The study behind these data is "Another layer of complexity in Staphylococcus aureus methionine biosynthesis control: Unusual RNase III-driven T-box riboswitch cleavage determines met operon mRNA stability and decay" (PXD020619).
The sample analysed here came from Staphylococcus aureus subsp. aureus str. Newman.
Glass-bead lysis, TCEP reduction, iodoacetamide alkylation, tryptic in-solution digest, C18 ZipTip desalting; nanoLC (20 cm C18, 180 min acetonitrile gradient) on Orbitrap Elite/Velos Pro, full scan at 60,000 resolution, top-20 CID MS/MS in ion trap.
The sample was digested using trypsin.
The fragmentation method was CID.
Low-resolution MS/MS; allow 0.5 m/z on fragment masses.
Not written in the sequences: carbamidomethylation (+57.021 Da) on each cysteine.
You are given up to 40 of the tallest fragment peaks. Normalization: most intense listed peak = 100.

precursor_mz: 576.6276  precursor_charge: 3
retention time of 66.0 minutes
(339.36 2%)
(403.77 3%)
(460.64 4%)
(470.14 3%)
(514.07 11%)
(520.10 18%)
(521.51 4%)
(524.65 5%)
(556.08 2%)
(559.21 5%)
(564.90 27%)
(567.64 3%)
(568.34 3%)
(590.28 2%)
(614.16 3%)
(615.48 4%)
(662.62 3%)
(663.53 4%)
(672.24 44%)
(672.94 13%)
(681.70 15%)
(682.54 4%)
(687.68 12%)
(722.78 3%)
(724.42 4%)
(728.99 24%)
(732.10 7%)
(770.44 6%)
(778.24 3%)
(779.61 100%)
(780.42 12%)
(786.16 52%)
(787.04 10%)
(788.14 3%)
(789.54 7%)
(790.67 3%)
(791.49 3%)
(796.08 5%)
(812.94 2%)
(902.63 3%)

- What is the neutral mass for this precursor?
  M = (m/z − 1.00728) × 3 = 1726.861 Da.

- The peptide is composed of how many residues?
  Residues: 15.

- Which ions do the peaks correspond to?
  791.49: y6
521.51: y8²⁺ +HI
564.90: y9²⁺ +S
672.24: y11²⁺ +NT
728.99: y12²⁺ +I
779.61: y13²⁺ +T
520.10: y13³⁺
514.07: y13-H2O³⁺

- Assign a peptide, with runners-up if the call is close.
  GITINTSHIEYQTDK[Label:13C(6)15N(2)], probability 99%

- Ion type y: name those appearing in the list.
  y6, y8, y9, y11, y12 and y13.

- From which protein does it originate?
  Elongation factor Tu (tuf, A6QEK0), residues 60 to 74.

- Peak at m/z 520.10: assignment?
  The peak at m/z 520.10 is assigned to y13³⁺, which represents the last 13 residues (TINTSHIEYQTDK), charge 3+.